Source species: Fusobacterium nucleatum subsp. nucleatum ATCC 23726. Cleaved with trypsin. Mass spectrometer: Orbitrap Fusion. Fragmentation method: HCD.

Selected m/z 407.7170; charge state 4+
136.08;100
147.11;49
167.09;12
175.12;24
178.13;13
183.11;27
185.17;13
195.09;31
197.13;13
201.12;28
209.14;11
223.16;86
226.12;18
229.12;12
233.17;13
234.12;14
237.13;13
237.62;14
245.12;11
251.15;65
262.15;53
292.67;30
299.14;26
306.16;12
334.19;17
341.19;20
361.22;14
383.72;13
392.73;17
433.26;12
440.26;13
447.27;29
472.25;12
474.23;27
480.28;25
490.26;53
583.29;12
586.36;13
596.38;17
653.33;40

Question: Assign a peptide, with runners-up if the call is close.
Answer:
1. HIPVHVTEQM[+15.9949]VGHK - secure

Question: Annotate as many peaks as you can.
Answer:
147.11,y1
223.16,a2
251.15,b2
262.15,b7³⁺
292.67,b5²⁺
334.19,int PVH
341.19,y3
383.72,b7-H2O²⁺
392.73,b7²⁺
433.26,int PVHV
440.26,y4
447.27,b4

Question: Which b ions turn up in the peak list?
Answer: b2, b4, b5 and b7.

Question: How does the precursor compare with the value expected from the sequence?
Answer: We calculate m/z 407.7148, so the error is +5.4 ppm.